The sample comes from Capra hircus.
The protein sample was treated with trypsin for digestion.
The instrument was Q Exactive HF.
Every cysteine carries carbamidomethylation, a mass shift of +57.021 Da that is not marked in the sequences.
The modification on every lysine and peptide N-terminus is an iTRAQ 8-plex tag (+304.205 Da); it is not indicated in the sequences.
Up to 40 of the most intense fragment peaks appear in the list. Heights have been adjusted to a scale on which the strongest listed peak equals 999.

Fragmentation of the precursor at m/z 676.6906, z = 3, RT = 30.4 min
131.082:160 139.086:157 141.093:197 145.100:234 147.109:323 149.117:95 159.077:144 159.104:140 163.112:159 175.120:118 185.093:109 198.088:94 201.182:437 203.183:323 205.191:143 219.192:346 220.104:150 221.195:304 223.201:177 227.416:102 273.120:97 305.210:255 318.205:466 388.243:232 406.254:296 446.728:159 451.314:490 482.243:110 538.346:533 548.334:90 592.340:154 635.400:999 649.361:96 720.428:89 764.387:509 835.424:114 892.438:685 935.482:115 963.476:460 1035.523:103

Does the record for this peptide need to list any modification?
None.

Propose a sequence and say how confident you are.
TWGDAGAASGGGTPSK, probability 99%

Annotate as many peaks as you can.
y3	635.400
b6	892.438
y2	538.346
b4	764.387
y1	451.314
y3^2	318.205
b7	963.476
b1	406.254
tag ion	305.210
internal-AS-28	131.082
b2	592.340
internal-AS	159.077
a7	935.482
b5	835.424
internal-PS	185.093
internal-ASGG	273.120
b3	649.361